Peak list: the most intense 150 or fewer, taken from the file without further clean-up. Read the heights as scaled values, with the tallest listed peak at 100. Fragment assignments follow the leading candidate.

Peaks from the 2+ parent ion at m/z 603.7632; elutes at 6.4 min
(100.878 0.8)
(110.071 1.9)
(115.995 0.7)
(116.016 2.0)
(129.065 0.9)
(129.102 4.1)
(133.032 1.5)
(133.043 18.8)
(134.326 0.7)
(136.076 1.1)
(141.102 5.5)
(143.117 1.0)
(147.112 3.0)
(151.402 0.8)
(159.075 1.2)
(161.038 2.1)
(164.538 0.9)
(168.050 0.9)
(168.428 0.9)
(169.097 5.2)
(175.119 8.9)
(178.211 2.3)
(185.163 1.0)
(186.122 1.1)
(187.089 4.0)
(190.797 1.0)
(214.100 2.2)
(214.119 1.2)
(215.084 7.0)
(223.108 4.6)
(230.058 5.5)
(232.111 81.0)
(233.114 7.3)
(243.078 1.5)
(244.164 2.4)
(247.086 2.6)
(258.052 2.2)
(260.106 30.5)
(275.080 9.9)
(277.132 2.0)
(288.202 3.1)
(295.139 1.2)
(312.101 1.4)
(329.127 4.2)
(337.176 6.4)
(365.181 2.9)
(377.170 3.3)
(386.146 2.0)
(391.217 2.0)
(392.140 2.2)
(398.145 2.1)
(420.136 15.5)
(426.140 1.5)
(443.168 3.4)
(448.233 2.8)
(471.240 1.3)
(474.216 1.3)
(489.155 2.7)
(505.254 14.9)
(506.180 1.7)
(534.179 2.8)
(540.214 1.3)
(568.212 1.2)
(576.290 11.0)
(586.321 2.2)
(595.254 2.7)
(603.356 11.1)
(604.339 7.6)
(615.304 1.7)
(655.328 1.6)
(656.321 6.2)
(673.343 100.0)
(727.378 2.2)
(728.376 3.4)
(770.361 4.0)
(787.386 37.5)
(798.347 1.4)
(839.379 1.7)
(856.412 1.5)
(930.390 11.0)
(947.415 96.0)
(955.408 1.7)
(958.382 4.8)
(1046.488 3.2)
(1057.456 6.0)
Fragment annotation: 175.119: y1 +R | 288.202: y2 +L | 448.233: y3 +C[+57.0215] | 505.254: y4 +G | 576.290: y5 +A | 673.343: y6 +P | 337.176: y6++ | 787.386: y7 +N | 947.415: y8 +C[+57.0215] | 474.216: y8++ | 1046.488: y9 +V | 260.106: b2 +C[+57.0215]V | 420.136: b3 +C[+57.0215] | 534.179: b4 +N | 656.321: y6-NH3 | 770.361: y7-NH3 | 930.390: y8-NH3 | 133.043: a1 | 232.111: a2 | 392.140: a3 | 506.180: a4 | 595.254: precursor-NH3++ | 129.065: internal-AG | 141.102: internal-PA-CO | 169.097: internal-PA | 247.086: internal-C[+57.0215]N-CO | 275.080: internal-C[+57.0215]N | 386.146: internal-PAGC[+57.0215] | 443.168: internal-C[+57.0215]NPA | 233.114: a2 isotope
Top candidate: C[+57.0215]VC[+57.0215]NPAGC[+57.0215]LR
Assignment confidence: secure
PTMs: carbamidomethylation on C1, carbamidomethylation on C3 and carbamidomethylation on C8
Molecular formula: C46H79N17O15S3
Calculated monoisotopic mass: 1205.5104 Da
Precursor mass error: +1.2 ppm
Share of listed intensity explained: 79%

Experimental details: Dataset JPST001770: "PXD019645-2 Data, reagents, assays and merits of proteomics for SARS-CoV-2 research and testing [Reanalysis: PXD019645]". Proteins were proteolysed with trypsin. The peptides were measured on Orbitrap Fusion Lumos.